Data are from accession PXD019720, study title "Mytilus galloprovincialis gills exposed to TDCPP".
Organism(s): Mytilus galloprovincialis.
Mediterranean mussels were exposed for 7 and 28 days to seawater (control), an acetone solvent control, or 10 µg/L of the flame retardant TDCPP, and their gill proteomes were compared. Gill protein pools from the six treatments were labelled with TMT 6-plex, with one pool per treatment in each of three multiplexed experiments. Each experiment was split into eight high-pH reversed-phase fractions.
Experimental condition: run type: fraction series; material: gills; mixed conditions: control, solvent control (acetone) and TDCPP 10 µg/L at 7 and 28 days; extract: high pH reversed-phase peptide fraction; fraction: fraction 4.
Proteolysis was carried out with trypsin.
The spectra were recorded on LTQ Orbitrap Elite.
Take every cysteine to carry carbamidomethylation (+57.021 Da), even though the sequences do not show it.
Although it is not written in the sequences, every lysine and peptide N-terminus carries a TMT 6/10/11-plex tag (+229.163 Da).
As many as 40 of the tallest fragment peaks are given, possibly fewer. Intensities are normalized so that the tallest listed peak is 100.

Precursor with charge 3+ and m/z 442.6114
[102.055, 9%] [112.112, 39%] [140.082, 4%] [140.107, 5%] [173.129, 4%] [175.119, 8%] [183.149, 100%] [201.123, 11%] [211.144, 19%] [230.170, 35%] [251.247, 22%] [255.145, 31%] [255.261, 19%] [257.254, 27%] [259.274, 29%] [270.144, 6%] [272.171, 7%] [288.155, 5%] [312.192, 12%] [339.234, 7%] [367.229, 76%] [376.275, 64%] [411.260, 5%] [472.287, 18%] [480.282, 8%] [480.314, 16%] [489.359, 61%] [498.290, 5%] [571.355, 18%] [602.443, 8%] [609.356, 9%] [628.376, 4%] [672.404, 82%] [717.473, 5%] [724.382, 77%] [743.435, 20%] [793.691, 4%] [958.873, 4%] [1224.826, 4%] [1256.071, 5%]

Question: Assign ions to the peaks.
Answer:
| m/z | ion |
|---|---|
| 376.275 | y1 |
| 489.359 | y2 |
| 602.443 | y3 |
| 717.473 | y4 |
| 367.229 | b1 |
| 480.314 | b2 |
| 609.356 | b3 |
| 724.382 | b4 |
| 339.234 | a1 |
| 102.055 | immonium E |
| 230.170 | tag ion |

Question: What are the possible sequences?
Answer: HIEDILK 90% or HLEDLLK 5%
These differ only by I and L, which have the same mass.

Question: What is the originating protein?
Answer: Prolyl 4-hydroxylase (MGAL_10B047897, A0A8B6BN60), residues 98 to 104 (shared; other genes: 1).

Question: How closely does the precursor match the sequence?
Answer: Computed m/z 442.6113, giving +0.3 ppm error.

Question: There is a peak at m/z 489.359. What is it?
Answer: m/z 489.359 is assigned as y2, that is, the last 2 residues (LK), charge 1+.